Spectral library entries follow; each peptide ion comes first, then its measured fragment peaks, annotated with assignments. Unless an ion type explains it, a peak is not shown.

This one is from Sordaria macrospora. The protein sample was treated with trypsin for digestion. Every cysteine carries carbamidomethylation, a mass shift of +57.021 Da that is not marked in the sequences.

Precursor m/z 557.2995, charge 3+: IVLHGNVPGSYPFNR
120.081 <1> imm F
127.086 <1> internal-PG-CO
136.076 <37> imm Y
155.082 <8> internal-PG
169.133 <3> internal-VP-CO
175.119 <8> y1
185.164 <5> a2
197.129 <5> internal-VP
213.160 <3> b2
214.118 <2> internal-NV
242.113 <9> internal-PGS
251.150 <2> internal-LH
254.150 <2> internal-VPG
272.135 <1> y2-NH3
289.161 <3> y2
309.128 <3> internal-HGN
359.171 <7> internal-PFN
405.178 <2> internal-PGSY
408.198 <5> internal-HGNV
422.213 <4> internal-LHGN
435.307 <2> a4
436.230 <15> y3
463.302 <5> b4
469.230 <3> y8^2
516.256 <8> y4-NH3
520.323 <2> b5
533.282 <100> y4
606.372 <2> a6
634.367 <23> b6
696.345 <11> y5
705.440 <12> a7
716.407 <4> b7-NH3
733.435 <47> b7
783.376 <11> y6
822.382 <3> y7-H2O
840.400 <28> y7
887.506 <3> b9
937.451 <18> y8
974.534 <1> b10
Confidence: 99%

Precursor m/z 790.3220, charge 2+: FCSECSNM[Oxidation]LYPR
120.081 <77> imm F
133.043 <10> imm C(cam)
136.076 <2> imm Y
175.119 <14> y1
272.172 <100> y2
280.111 <8> a2
308.106 <45> b2
395.136 <3> b3
435.234 <35> y3
548.319 <7> y4
809.406 <4> y6
832.430 <18> y7-CH4SO
896.424 <25> y7
992.456 <26> y8-CH4SO
1056.453 <8> y8
1208.532 <19> y10-CH4SO
1272.524 <20> y10
Confidence: 99%